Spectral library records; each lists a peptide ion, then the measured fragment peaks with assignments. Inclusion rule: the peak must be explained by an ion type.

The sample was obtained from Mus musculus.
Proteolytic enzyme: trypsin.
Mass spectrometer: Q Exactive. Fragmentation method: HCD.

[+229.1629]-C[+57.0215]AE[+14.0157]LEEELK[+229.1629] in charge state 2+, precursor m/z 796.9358
ion at 102.056, 2 Imm-E
ion at 230.170, 100 cleaved tag
ion at 241.082, 2 int. EE-18
ion at 243.134, 2 int. LE
ion at 259.093, 3 int. EE
ion at 362.206, 30 a1
ion at 376.276, 52 y1
ion at 390.201, 48 b1
ion at 433.244, 15 a2
ion at 461.238, 37 b2
ion at 489.360, 33 y2
ion at 576.302, 9 a3
ion at 600.392, 4 y3-18
ion at 604.297, 48 b3
ion at 618.403, 16 y3
ion at 689.386, 6 a4
ion at 717.381, 17 b4
ion at 729.436, 4 y4-18
ion at 747.446, 14 y4
ion at 787.931, 2 precursor-18(2+)
ion at 788.429, 3 precursor-17(2+)
ion at 818.431, 4 a5
ion at 846.424, 24 b5
ion at 858.477, 3 y5-18
ion at 876.488, 11 y5
ion at 975.466, 16 b6
ion at 989.573, 10 y6
ion at 1076.515, 3 a7
ion at 1104.510, 18 b7
ion at 1132.630, 4 y7
ion at 1203.670, 7 y8
ion at 1217.593, 5 b8
Posterior probability: 0.90

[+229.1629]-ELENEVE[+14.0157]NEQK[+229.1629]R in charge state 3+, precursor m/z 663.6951
ion at 102.056, 24 Imm-E
ion at 112.088, 8 Imm-R-17
ion at 158.093, 5 y1-17
ion at 175.119, 55 y1
ion at 226.083, 10 int. EN-18
ion at 230.170, 100 cleaved tag
ion at 243.134, 8 int. LE
ion at 244.093, 13 int. EN
ion at 330.721, 17 y3(2+)
ion at 331.218, 27 a1
ion at 359.213, 56 b1
ion at 395.243, 6 y4(2+)
ion at 444.303, 7 a2
ion at 452.265, 14 y5(2+)
ion at 472.297, 33 b2
ion at 486.325, 5 int. QK[+229.1629]
ion at 515.351, 7 y2-17
ion at 573.328, 15 y7(2+)
ion at 601.340, 28 b3
ion at 637.847, 5 y8(2+)
ion at 643.409, 7 y3-17
ion at 658.021, 11 precursor-17(3+)
ion at 660.435, 9 y3
ion at 694.875, 5 y9(2+)
ion at 715.383, 33 b4
ion at 759.391, 8 y10(2+)
ion at 815.932, 12 y11(2+)
ion at 816.433, 24 a5
ion at 844.425, 44 b5
ion at 903.523, 6 y5
ion at 943.494, 19 b6
ion at 1029.553, 5 y6-17
ion at 1046.580, 7 y6
ion at 1086.553, 7 b7
Posterior probability: 0.90

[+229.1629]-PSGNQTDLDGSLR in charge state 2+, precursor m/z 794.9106
ion at 112.087, 5 Imm-R-17
ion at 157.109, 4 y1-18
ion at 158.093, 14 y1-17
ion at 175.119, 42 y1
ion at 201.124, 3 int. SL
ion at 217.082, 3 int. TD
ion at 230.170, 62 cleaved tag
ion at 271.177, 5 y2-17
ion at 288.203, 3 y2
ion at 386.260, 4 a2
ion at 414.254, 8 b2
ion at 415.229, 4 y4-17
ion at 432.257, 100 y4
ion at 471.276, 4 b3
ion at 530.258, 3 y5-17
ion at 547.284, 3 y5
ion at 585.319, 6 b4
ion at 660.367, 22 y6
ion at 713.380, 5 b5
ion at 786.404, 5 precursor-17(2+)
ion at 814.429, 3 b6
ion at 912.424, 4 b7-17
ion at 929.453, 21 b7
ion at 1157.563, 13 b9
Posterior probability: 0.99